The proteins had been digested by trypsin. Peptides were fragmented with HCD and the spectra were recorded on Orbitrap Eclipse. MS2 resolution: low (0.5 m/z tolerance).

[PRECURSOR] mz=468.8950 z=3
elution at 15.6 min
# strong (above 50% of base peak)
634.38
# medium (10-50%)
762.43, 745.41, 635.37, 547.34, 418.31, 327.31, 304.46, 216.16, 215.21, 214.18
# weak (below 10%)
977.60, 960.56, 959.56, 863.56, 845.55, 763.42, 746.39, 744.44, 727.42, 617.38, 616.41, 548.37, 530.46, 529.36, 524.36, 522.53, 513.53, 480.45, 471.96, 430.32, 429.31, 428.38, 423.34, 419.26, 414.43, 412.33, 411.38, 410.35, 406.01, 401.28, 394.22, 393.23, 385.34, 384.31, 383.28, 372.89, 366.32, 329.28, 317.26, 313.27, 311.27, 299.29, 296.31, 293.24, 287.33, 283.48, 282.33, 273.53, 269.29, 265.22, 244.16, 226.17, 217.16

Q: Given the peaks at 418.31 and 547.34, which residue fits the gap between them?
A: The distance between the peaks is 129.03, which fits the residue mass of glutamate (E), 129.04.

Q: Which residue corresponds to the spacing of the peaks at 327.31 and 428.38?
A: The residue matching the gap of 101.07 is threonine (T), residue mass 101.05.

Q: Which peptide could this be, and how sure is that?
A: NVLTNTQSENER
Certainty: confident
Not ruled out: none close

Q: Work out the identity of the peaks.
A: 634.38 [y5], 418.31 [y3], 214.18 [b2], 547.34 [y4], 745.41 [y6-17], 635.37 [y5 isotope], 762.43 [y6], 327.31 [b3], 863.56 [y7], 299.29 [a3], 401.28 [y3-17], 428.38 [b4], 977.60 [y8], 529.36 [y4-18], 410.35 [b4-18], 746.39 [y6-17 isotope], 617.38 [y5-17], 548.37 [y4 isotope], 419.26 [y3 isotope], 763.42 [y6 isotope], 524.36 [b5-18]

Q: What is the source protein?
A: Protein bicaudal D homolog 2 (BICD2, Q8TD16), residues 130 to 141.

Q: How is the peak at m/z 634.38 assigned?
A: Ion y5 is the peak at m/z 634.38: the last 5 residues (SENER), charge 1+.

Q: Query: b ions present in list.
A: b2, b3 and b4.